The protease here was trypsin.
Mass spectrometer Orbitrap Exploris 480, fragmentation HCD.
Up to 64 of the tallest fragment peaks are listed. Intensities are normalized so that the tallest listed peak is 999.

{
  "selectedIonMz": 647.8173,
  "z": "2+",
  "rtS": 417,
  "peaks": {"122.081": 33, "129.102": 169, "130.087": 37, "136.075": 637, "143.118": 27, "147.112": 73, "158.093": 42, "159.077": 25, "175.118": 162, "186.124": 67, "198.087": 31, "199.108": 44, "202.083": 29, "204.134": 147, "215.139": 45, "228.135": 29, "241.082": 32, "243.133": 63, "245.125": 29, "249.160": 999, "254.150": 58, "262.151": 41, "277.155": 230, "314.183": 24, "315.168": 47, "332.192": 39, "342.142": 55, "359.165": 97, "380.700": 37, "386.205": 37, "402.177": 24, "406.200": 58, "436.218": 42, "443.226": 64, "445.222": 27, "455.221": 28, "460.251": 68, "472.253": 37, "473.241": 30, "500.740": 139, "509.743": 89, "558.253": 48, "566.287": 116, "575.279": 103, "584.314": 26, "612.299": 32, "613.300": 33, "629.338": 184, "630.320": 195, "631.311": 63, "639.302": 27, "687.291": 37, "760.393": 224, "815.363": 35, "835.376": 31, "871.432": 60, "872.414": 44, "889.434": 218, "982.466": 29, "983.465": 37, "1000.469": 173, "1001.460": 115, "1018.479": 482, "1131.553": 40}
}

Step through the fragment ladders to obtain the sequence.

The precursor ion at m/z 647.8173 carries charge 2+, so its neutral mass is 1293.620 Da.

y series (read from the C-terminus; start 19.018, water plus a proton):
y1 147.112: +128.094 = K
y2 204.134: +57.022 = G
y3 332.192: +128.058 = Q
y4 460.251: +128.059 = Q
y5 575.279: +115.028 = D
y7 760.393: +185.114 = a gap consistent with G + K
y8 889.434: +129.041 = E
y9 1018.479: +129.045 = E
y10 1131.553: +113.074 = L/I
Step from the final y ion to the whole peptide (MH+): 163.07 = Y

Series: b; read from: N-terminus; start: a proton (1.007):
b2 277.155: +276.148 = a gap consistent with L/I + Y
b3 406.200: +129.045 = E
b ion 835.376: +429.176 = an unread stretch

The steps fix YLEE(185.114 Da)DQQGK, where a mass stands for residues that they leave open. I and L are not distinguished.

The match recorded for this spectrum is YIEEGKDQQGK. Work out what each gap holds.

The gap of 185.114 is GK, calculated 185.116.
Total: 1293.620 Da calculated, 1293.620 Da from the precursor.

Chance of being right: 0.99
Ions assigned:
- a2, 249.160
- imm(Y), 136.075
- y9, 1018.479
- b2, 277.155
- y7, 760.393
- y8, 889.434
- y9-H2O, 1000.469
- y1-H2O, 129.102
- y2, 204.134
- y9-H2O²⁺, 500.740
- y10²⁺, 566.287
- y9-NH3, 1001.460
- y5, 575.279
- y9²⁺, 509.743
- y1, 147.112
- y4, 460.251
- y2-H2O, 186.124
- y4-NH3, 443.226
- int. IE, 243.133
- y8-H2O, 871.432
- b3, 406.200
- y5-NH3, 558.253
- y3-NH3, 315.168
- int. IE-CO, 215.139
- y8-NH3, 872.414
- y8-H2O²⁺, 436.218
- y10, 1131.553
- y3, 332.192
- y1-NH3, 130.087
- y7²⁺, 380.700
- b7, 835.376
- y8²⁺, 445.222
- precursor-NH3²⁺, 639.302
- y3-H2O, 314.183